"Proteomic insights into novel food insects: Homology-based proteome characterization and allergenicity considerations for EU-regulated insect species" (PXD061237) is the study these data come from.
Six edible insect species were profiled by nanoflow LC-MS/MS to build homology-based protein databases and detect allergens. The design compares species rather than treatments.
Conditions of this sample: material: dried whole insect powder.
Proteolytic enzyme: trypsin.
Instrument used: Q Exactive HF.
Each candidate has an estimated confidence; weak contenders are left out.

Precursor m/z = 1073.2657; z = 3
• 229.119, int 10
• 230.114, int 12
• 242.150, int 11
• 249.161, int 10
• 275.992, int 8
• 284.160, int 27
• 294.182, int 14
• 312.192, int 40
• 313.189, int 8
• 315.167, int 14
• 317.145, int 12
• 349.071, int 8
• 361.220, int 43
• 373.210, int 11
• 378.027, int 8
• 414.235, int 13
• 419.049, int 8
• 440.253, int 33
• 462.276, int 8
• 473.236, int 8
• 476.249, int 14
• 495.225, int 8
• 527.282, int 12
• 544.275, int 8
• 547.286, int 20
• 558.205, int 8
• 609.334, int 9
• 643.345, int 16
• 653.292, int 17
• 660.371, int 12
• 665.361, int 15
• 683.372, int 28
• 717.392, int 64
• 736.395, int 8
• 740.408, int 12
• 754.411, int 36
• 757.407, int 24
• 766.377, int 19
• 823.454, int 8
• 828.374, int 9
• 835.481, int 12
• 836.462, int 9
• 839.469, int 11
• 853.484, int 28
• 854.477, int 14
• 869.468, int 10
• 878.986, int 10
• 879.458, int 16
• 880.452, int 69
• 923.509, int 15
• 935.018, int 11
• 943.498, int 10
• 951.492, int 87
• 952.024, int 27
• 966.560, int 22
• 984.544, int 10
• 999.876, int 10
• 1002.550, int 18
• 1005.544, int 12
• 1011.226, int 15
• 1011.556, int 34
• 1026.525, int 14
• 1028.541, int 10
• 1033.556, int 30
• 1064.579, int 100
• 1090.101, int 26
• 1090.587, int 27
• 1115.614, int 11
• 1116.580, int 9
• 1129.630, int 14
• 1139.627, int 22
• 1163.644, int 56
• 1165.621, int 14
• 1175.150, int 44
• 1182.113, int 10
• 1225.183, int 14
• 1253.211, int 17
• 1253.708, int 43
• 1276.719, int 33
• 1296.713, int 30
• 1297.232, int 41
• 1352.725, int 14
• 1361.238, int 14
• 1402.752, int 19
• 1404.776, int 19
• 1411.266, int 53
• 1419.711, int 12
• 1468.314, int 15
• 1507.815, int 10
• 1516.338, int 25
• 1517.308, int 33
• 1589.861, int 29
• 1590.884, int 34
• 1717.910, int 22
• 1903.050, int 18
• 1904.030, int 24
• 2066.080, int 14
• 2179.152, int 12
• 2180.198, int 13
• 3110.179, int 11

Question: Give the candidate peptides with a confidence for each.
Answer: {"SVPITQSGVAVLYGKQGQQLVLAYGLADSVR": "confident"}

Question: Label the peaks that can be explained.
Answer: y3+ = 361.220, y4+ = 476.249, y5+ = 547.286, y6+ = 660.371, y7+ = 717.392, y8+ = 880.452, y9+ = 951.492, y10+ = 1064.579, y11+ = 1163.644, y12+ = 1276.719, y13+ = 1404.776, y15+ = 1589.861, y16+ = 1717.910, y17++ = 923.509, y18+ = 1903.050, y18++ = 952.024, y19+ = 2066.080, y19++ = 1033.556, y20+ = 2179.152, y20++ = 1090.101, y21++ = 1139.627, y22++ = 1175.150, y24++ = 1253.211, y25++ = 1296.713, y27++ = 1411.266, y29++ = 1516.338, y29+++ = 1011.226, b3+ = 284.160, b9+ = 869.468, y4-NH3++ = 230.114, y6-NH3+ = 643.345, y18-NH3++ = 943.498, y27-NH3++ = 1402.752, y29-NH3++ = 1507.815, b6-NH3+ = 609.334, internal QL = 242.150, internal PIT-H2O = 294.182, internal PIT = 312.192, internal SGVA = 315.167, internal TQS = 317.145, internal PITQ = 440.253, internal PITQS = 527.282, y29+++ M+1 = 1011.556, y24++ M+1 = 1253.708